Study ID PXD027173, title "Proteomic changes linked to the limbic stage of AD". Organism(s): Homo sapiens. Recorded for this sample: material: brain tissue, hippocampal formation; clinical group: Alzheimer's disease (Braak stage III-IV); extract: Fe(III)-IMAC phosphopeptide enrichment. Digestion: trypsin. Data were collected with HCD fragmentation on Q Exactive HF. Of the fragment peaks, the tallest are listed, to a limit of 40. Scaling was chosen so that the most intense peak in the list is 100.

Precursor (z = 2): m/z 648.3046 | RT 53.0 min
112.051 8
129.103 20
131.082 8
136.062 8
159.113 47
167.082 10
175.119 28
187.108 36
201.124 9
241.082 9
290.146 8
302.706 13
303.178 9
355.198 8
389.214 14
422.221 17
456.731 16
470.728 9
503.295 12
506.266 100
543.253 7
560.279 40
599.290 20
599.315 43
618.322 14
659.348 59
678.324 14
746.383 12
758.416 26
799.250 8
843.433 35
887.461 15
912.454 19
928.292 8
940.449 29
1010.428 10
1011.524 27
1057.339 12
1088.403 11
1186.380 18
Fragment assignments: y9-H3PO4^2+ 506.266 | a2 159.113 | precursor-H3PO4^2+ 599.315 | b2 187.108 | y7 843.433 | y1 175.119 | y9-H3PO4 1011.524 | y8-H3PO4 912.454 | y7^2+ 422.221 | y8-H3PO4^2+ 456.731 | y5 618.322 | y4 503.295 | y6 746.383 | y8 1010.428 | y2 303.178 | int. TV 201.124 | b4-H3PO4 355.198
Leading candidate: SVVS[Phospho]PQDTVQR
How sure: secure
Mods: phosphorylation on S4; Mass error: +2.2 ppm; Matched intensity: 54%; Taxon: Homo sapiens; Observed mass: 1294.595 Da; Cleavage: one end was not made by the enzyme; Order taken from the database: S1-V2, T8-V9